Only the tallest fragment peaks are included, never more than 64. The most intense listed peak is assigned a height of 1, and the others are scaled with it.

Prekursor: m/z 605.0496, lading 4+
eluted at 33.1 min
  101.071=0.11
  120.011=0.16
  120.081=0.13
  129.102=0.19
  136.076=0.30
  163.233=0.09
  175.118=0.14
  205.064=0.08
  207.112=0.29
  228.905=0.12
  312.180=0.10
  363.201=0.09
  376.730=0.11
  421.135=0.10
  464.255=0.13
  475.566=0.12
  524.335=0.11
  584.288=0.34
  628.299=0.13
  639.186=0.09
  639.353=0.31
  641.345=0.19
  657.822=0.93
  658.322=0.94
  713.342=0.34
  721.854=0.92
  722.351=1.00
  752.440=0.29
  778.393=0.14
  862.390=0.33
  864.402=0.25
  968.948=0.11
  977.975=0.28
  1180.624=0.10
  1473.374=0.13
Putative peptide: AYKTPEGDIQFFRPMENFAR
Confidence: good, 90%
Modified residues: none | Molecular formula: C110H161N29O31S | Calculated monoisotopic mass: 2416.1634 Da | Precursor mass error: +2.4 ppm | Share of listed intensity explained: 69% | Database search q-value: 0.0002 | Taxon: Eubacterium maltosivorans
What each peak is:
101.071,immonium Q
120.081,immonium F
136.076,immonium Y
175.118,y1
207.112,a2
363.201,b3
584.288,y9^2
657.822,y10^2
658.322,y10^2+i
713.342,y11-NH3^2
721.854,y11^2
722.351,y11^2+i
778.393,y12^2
862.390,b8
864.402,y7
968.948,y16-NH3^2

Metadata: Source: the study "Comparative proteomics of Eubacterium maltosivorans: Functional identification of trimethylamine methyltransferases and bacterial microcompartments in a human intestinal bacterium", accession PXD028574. The sample comes from Eubacterium maltosivorans. Conditions of this sample: material: cells; medium: basal medium with 2.5 g/L peptone and 2.5 g/L yeast extract; time: late exponential phase. Digestion protease: trypsin. The measurements used Orbitrap Exploris 480 as the mass spectrometer and HCD for fragmentation.